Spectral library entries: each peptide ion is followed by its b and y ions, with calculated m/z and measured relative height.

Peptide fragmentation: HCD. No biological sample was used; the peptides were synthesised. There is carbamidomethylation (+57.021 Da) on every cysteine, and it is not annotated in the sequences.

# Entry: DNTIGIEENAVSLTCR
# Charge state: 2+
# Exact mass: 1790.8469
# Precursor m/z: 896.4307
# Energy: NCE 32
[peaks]
  mass_to_charge:1461.737; rel_int:10; id:y13
  mass_to_charge:1348.653; rel_int:100; id:y12
  mass_to_charge:1291.631; rel_int:19; id:y11
  mass_to_charge:1178.547; rel_int:77; id:y10
  mass_to_charge:1049.504; rel_int:28; id:y9
  mass_to_charge:920.462; rel_int:23; id:y8
  mass_to_charge:806.419; rel_int:13; id:y7
  mass_to_charge:735.382; rel_int:18; id:y6
  mass_to_charge:636.313; rel_int:35; id:y5
  mass_to_charge:549.281; rel_int:10; id:y4
  mass_to_charge:501.230; rel_int:8; id:b5
  mass_to_charge:436.197; rel_int:15; id:y3
  mass_to_charge:335.150; rel_int:5; id:y2
  mass_to_charge:331.125; rel_int:33; id:b3
  mass_to_charge:230.077; rel_int:25; id:b2
  mass_to_charge:175.119; rel_int:7; id:y1
//

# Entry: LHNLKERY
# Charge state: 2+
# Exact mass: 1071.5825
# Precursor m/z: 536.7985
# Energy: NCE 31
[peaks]
  mass_to_charge:959.506; rel_int:3; id:y7
  mass_to_charge:822.447; rel_int:100; id:y6
  mass_to_charge:708.404; rel_int:19; id:y5
  mass_to_charge:595.320; rel_int:15; id:y4
  mass_to_charge:480.257; rel_int:94; id:y7++
  mass_to_charge:478.277; rel_int:6; id:b4
  mass_to_charge:467.225; rel_int:7; id:y3
  mass_to_charge:446.262; rel_int:7; id:b7++
  mass_to_charge:411.727; rel_int:8; id:y6++
  mass_to_charge:365.193; rel_int:16; id:b3
  mass_to_charge:338.182; rel_int:5; id:y2
  mass_to_charge:251.150; rel_int:71; id:b2
  mass_to_charge:182.081; rel_int:5; id:y1
//

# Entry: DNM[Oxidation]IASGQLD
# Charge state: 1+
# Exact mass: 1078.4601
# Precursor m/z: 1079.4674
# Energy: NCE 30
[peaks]
  mass_to_charge:946.430; rel_int:3; id:b9
  mass_to_charge:833.346; rel_int:4; id:b8
  mass_to_charge:705.287; rel_int:4; id:b7
  mass_to_charge:703.362; rel_int:3; id:y7
  mass_to_charge:648.266; rel_int:5; id:b6
  mass_to_charge:590.278; rel_int:7; id:y6
  mass_to_charge:561.234; rel_int:18; id:b5
  mass_to_charge:519.241; rel_int:2; id:y5
  mass_to_charge:490.197; rel_int:22; id:b4
  mass_to_charge:377.113; rel_int:100; id:b3
  mass_to_charge:247.129; rel_int:3; id:y2
  mass_to_charge:230.077; rel_int:11; id:b2
  mass_to_charge:134.045; rel_int:2; id:y1
//

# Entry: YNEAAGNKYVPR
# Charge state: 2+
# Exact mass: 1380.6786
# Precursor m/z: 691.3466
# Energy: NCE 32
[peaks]
  mass_to_charge:1218.623; rel_int:8; id:y11
  mass_to_charge:1110.521; rel_int:8; id:b10
  mass_to_charge:1104.580; rel_int:44; id:y10
  mass_to_charge:1011.453; rel_int:6; id:b9
  mass_to_charge:975.537; rel_int:64; id:y9
  mass_to_charge:904.500; rel_int:100; id:y8
  mass_to_charge:833.463; rel_int:100; id:y7
  mass_to_charge:776.441; rel_int:17; id:y6
  mass_to_charge:662.398; rel_int:22; id:y5
  mass_to_charge:609.815; rel_int:44; id:y11++
  mass_to_charge:552.793; rel_int:36; id:y10++
  mass_to_charge:534.303; rel_int:50; id:y4
  mass_to_charge:488.272; rel_int:36; id:y9++
  mass_to_charge:478.193; rel_int:14; id:b4
  mass_to_charge:452.754; rel_int:14; id:y8++
  mass_to_charge:417.235; rel_int:11; id:y7++
  mass_to_charge:407.156; rel_int:47; id:b3
  mass_to_charge:371.240; rel_int:31; id:y3
  mass_to_charge:278.114; rel_int:75; id:b2
  mass_to_charge:272.172; rel_int:86; id:y2
  mass_to_charge:175.119; rel_int:25; id:y1
//

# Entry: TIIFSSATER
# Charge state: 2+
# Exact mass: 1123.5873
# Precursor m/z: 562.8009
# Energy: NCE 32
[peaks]
  mass_to_charge:910.463; rel_int:100; id:y8
  mass_to_charge:797.379; rel_int:95; id:y7
  mass_to_charge:650.310; rel_int:65; id:y6
  mass_to_charge:563.278; rel_int:18; id:y5
  mass_to_charge:476.246; rel_int:5; id:y4
  mass_to_charge:405.209; rel_int:3; id:y3
  mass_to_charge:328.223; rel_int:13; id:b3
  mass_to_charge:304.162; rel_int:1; id:y2
  mass_to_charge:215.139; rel_int:81; id:b2
  mass_to_charge:175.119; rel_int:7; id:y1
//

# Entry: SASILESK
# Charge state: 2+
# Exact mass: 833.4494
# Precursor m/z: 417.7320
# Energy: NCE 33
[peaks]
  mass_to_charge:747.425; rel_int:7; id:y7
  mass_to_charge:676.388; rel_int:73; id:y6
  mass_to_charge:589.356; rel_int:20; id:y5
  mass_to_charge:476.271; rel_int:90; id:y4
  mass_to_charge:363.187; rel_int:36; id:y3
  mass_to_charge:295.181; rel_int:2; id:y5++
  mass_to_charge:246.108; rel_int:14; id:b3
  mass_to_charge:234.145; rel_int:100; id:y2
  mass_to_charge:159.076; rel_int:65; id:b2
  mass_to_charge:147.113; rel_int:20; id:y1
//

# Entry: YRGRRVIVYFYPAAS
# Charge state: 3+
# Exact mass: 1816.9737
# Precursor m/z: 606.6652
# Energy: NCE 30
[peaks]
  mass_to_charge:856.973; rel_int:9; id:b14++
  mass_to_charge:821.454; rel_int:59; id:b13++
  mass_to_charge:785.936; rel_int:4; id:b12++
  mass_to_charge:737.409; rel_int:100; id:b11++
  mass_to_charge:655.878; rel_int:31; id:b10++
  mass_to_charge:582.343; rel_int:4; id:b9++
  mass_to_charge:508.240; rel_int:1; id:y5
  mass_to_charge:345.177; rel_int:14; id:y4
  mass_to_charge:177.087; rel_int:17; id:y2
  mass_to_charge:106.050; rel_int:10; id:y1
//

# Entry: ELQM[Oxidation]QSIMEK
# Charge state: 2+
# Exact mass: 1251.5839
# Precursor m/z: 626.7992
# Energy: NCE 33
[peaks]
  mass_to_charge:1010.465; rel_int:22; id:y8
  mass_to_charge:882.406; rel_int:59; id:y7
  mass_to_charge:735.371; rel_int:45; id:y6
  mass_to_charge:607.312; rel_int:75; id:y5
  mass_to_charge:562.278; rel_int:19; id:y9++
  mass_to_charge:520.280; rel_int:34; id:y4
  mass_to_charge:407.196; rel_int:100; id:y3
  mass_to_charge:276.155; rel_int:39; id:y2
  mass_to_charge:147.113; rel_int:73; id:y1
//

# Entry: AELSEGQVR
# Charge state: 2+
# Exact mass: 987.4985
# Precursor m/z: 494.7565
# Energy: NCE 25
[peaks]
  mass_to_charge:917.469; rel_int:2; id:y8
  mass_to_charge:788.426; rel_int:75; id:y7
  mass_to_charge:675.342; rel_int:100; id:y6
  mass_to_charge:588.310; rel_int:33; id:y5
  mass_to_charge:530.246; rel_int:2; id:b5
  mass_to_charge:459.267; rel_int:35; id:y4
  mass_to_charge:402.246; rel_int:1; id:y3
  mass_to_charge:401.203; rel_int:8; id:b4
  mass_to_charge:394.717; rel_int:39; id:y7++
  mass_to_charge:338.175; rel_int:4; id:y6++
  mass_to_charge:314.171; rel_int:18; id:b3
  mass_to_charge:274.187; rel_int:6; id:y2
  mass_to_charge:201.087; rel_int:74; id:b2
  mass_to_charge:175.119; rel_int:6; id:y1
//

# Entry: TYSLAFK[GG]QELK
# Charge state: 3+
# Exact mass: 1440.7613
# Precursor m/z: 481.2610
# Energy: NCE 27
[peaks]
  mass_to_charge:1090.625; rel_int:5; id:y8
  mass_to_charge:977.541; rel_int:100; id:y7
  mass_to_charge:906.504; rel_int:74; id:y6
  mass_to_charge:759.436; rel_int:78; id:y5
  mass_to_charge:683.340; rel_int:5; id:b6
  mass_to_charge:670.864; rel_int:14; id:y10++
  mass_to_charge:591.793; rel_int:4; id:b9++
  mass_to_charge:589.332; rel_int:80; id:y9++
  mass_to_charge:545.816; rel_int:19; id:y8++
  mass_to_charge:536.271; rel_int:11; id:b5
  mass_to_charge:517.298; rel_int:57; id:y4
  mass_to_charge:489.274; rel_int:66; id:y7++
  mass_to_charge:465.234; rel_int:5; id:b4
  mass_to_charge:463.243; rel_int:3; id:b7++
  mass_to_charge:453.756; rel_int:52; id:y6++
  mass_to_charge:389.239; rel_int:19; id:y3
  mass_to_charge:380.222; rel_int:11; id:y5++
  mass_to_charge:352.150; rel_int:14; id:b3
  mass_to_charge:265.118; rel_int:55; id:b2
  mass_to_charge:260.197; rel_int:39; id:y2
  mass_to_charge:147.113; rel_int:42; id:y1
//

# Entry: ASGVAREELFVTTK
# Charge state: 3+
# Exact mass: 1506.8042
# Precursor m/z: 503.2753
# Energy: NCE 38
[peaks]
  mass_to_charge:1159.611; rel_int:2; id:b11
  mass_to_charge:966.514; rel_int:3; id:y8
  mass_to_charge:913.474; rel_int:2; id:b9
  mass_to_charge:837.472; rel_int:1; id:y7
  mass_to_charge:800.390; rel_int:7; id:b8
  mass_to_charge:718.891; rel_int:21; id:y13++
  mass_to_charge:708.429; rel_int:5; id:y6
  mass_to_charge:675.375; rel_int:42; id:y12++
  mass_to_charge:646.864; rel_int:8; id:y11++
  mass_to_charge:597.330; rel_int:25; id:y10++
  mass_to_charge:595.345; rel_int:15; id:y5
  mass_to_charge:561.811; rel_int:3; id:y9++
  mass_to_charge:448.277; rel_int:23; id:y4
  mass_to_charge:349.208; rel_int:88; id:y3
  mass_to_charge:315.166; rel_int:4; id:b4
  mass_to_charge:248.160; rel_int:100; id:y2
  mass_to_charge:216.098; rel_int:4; id:b3
  mass_to_charge:175.108; rel_int:10; id:y3++
  mass_to_charge:159.076; rel_int:54; id:b2
  mass_to_charge:147.113; rel_int:93; id:y1
//

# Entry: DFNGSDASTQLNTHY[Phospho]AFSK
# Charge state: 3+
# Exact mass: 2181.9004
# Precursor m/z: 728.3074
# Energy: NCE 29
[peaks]
  mass_to_charge:1476.652; rel_int:5; id:y12
  mass_to_charge:1389.620; rel_int:5; id:y11
  mass_to_charge:1160.514; rel_int:18; id:y9
  mass_to_charge:1047.430; rel_int:25; id:y8
  mass_to_charge:960.910; rel_int:76; id:y17++
  mass_to_charge:933.387; rel_int:16; id:y7
  mass_to_charge:903.888; rel_int:100; id:y16++
  mass_to_charge:875.378; rel_int:44; id:y15++
  mass_to_charge:831.862; rel_int:61; id:y14++
  mass_to_charge:774.348; rel_int:47; id:y13++
  mass_to_charge:738.830; rel_int:62; id:y12++
  mass_to_charge:695.314; rel_int:36; id:y11++
  mass_to_charge:452.250; rel_int:15; id:y4
  mass_to_charge:434.167; rel_int:5; id:b4
  mass_to_charge:381.213; rel_int:12; id:y3
  mass_to_charge:377.146; rel_int:5; id:b3
  mass_to_charge:263.103; rel_int:33; id:b2
  mass_to_charge:234.145; rel_int:16; id:y2
  mass_to_charge:147.113; rel_int:6; id:y1
//